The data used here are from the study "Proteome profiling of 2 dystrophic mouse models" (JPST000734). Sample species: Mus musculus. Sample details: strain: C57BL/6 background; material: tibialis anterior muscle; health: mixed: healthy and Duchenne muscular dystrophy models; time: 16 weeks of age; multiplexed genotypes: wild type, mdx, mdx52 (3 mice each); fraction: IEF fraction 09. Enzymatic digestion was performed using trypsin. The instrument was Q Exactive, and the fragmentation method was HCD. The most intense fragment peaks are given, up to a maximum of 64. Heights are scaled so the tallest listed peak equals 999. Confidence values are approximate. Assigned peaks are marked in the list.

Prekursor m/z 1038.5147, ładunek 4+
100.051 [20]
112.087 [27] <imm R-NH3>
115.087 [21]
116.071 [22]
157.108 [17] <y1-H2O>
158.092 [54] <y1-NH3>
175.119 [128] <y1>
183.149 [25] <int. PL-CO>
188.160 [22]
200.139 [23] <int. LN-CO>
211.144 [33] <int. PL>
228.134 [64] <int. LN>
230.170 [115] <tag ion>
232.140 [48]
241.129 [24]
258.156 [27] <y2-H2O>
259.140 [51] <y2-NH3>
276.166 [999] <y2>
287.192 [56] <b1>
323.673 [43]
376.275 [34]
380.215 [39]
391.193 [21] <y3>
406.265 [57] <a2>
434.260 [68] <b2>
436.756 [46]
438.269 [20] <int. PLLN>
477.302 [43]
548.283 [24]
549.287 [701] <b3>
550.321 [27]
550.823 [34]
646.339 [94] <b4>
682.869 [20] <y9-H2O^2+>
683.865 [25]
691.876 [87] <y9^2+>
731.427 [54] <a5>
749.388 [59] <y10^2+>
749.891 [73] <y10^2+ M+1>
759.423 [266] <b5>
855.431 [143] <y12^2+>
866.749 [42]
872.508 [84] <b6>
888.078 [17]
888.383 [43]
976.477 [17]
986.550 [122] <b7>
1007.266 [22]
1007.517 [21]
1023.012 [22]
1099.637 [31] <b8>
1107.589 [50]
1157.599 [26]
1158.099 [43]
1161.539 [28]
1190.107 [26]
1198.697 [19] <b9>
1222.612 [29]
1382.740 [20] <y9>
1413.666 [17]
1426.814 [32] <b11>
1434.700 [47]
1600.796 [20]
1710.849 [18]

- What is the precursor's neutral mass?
  The value is 4150.030 Da, the product of (m/z − 1.00728) and 4.

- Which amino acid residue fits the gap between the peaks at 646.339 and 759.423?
  The step is 113.084; leucine or isoleucine (L/I) has residue mass 113.084 and matches it.

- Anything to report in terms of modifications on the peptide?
  Yes. To report: a TMT 6/10/11-plex tag on the N-terminus, oxidation on M14, oxidation on M17 and a TMT 6/10/11-plex tag on K25.

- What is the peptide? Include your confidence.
  1. [+229.1629]-GFDPLLNLVLDGTM[+15.9949]EYM[+15.9949]RDPDDQYK[+229.1629]LTEDTR, confident, 99%

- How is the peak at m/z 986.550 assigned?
  The peak at m/z 986.550 belongs to b7, i.e. the first 7 residues (GFDPLLN), charge 1+.

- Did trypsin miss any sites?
  2, C-terminal to R18 and K25.

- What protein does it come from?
  U6 snRNA-associated Sm-like protein LSm7 (Lsm7, Q9CQQ8), residues 39 to 69.

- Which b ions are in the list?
  b1, b2, b3, b4, b5, b6, b7, b8, b9 and b11.